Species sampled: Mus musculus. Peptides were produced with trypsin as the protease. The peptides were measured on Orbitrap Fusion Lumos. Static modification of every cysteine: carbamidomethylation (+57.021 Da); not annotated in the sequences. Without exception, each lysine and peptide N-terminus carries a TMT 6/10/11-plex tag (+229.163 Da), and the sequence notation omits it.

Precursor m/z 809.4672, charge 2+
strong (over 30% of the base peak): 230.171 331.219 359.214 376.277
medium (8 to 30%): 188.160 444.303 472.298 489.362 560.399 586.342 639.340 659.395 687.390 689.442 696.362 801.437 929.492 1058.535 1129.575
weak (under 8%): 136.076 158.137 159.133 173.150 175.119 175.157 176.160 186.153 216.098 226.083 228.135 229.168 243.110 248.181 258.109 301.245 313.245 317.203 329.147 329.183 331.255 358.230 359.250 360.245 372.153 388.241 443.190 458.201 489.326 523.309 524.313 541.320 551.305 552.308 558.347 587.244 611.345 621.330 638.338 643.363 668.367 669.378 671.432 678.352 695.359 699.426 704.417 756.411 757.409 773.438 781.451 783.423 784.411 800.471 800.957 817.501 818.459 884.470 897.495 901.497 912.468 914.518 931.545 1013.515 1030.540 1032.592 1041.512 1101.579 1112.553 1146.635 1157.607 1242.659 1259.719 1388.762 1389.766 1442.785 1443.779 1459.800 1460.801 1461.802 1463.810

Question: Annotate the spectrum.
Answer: 216.098: int(NT); 228.135: int(IN); 230.171: tag ion; 243.110: int(NQ); 258.109: int(QE); 329.147: int(QEA); 329.183: int(INT); 331.219: a1; 359.214: b1; 359.250: y1-NH3; 372.153: int(NQE); 376.277: y1; 443.190: int(NQEA); 444.303: a2; 458.201: int(NTNQ); 472.298: b2; 489.362: y2; 558.347: a3; 560.399: y3; 586.342: b3; 659.395: a4; 669.378: b4-H2O; 671.432: y4-H2O; 687.390: b4; 689.442: y4; 773.438: a5; 783.423: b5-H2O; 784.411: b5-NH3; 800.957: precursor-NH3²⁺; 801.437: b5; 817.501: y5; 901.497: a6; 912.468: b6-NH3; 914.518: y6-NH3; 929.492: b6; 931.545: y6; 1030.540: a7; 1032.592: y7; 1041.512: b7-NH3; 1058.535: b7; 1101.579: a8; 1112.553: b8-NH3; 1129.575: b8; 1146.635: y8; 1242.659: b9; 1259.719: y9

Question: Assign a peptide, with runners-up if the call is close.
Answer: EINTNQEALK
Confidence in the match: near certain
Other contenders: none